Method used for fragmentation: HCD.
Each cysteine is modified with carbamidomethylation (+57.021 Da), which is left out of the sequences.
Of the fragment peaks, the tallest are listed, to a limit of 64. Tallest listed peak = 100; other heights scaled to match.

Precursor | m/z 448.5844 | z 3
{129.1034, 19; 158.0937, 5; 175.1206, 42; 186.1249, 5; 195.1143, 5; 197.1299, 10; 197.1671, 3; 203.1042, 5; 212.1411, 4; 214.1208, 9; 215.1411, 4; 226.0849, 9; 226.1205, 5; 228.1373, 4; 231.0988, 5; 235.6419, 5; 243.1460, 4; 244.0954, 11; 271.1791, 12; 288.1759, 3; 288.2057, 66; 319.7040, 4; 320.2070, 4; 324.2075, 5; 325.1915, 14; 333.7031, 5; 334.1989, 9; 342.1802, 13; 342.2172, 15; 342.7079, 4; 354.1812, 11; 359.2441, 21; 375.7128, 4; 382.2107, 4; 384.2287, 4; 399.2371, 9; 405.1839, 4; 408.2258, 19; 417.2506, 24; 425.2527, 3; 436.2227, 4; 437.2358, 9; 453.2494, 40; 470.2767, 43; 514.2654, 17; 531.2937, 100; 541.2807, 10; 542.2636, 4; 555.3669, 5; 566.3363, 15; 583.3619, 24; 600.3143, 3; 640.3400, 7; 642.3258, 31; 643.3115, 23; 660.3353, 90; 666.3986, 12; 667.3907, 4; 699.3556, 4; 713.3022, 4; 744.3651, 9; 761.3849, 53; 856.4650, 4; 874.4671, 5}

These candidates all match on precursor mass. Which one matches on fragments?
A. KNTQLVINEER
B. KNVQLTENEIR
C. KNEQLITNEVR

(B)

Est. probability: 99%
Identified fragments: y1-NH3 = 158.09 | y1 = 175.12 | int NV-CO = 186.12 | int LT-H2O = 197.13 | int TE-CO = 203.10 | int NV = 214.12 | int LT = 215.14 | int EN-H2O = 226.08 | b2-NH3 = 226.12 | int VQ = 228.14 | int TE = 231.10 | b4²⁺ = 235.64 | b2 = 243.15 | int EN = 244.10 | y2-NH3 = 271.18 | y2 = 288.21 | b3-H2O = 324.21 | b3-NH3 = 325.19 | b6-H2O²⁺ = 333.70 | b6-NH3²⁺ = 334.20 | int NVQ = 342.18 | b3 = 342.22 | b6²⁺ = 342.71 | y3-H2O = 399.24 | y3 = 417.25 | b4-NH3 = 453.25 | b4 = 470.28 | y4-NH3 = 514.27 | y4 = 531.29 | a5 = 555.37 | b5-NH3 = 566.34 | b5 = 583.36 | y5-H2O = 642.33 | y5-NH3 = 643.31 | y5 = 660.34 | b6-H2O = 666.40 | y6-NH3 = 744.37 | y6 = 761.38 | y7-H2O = 856.47 | y7 = 874.47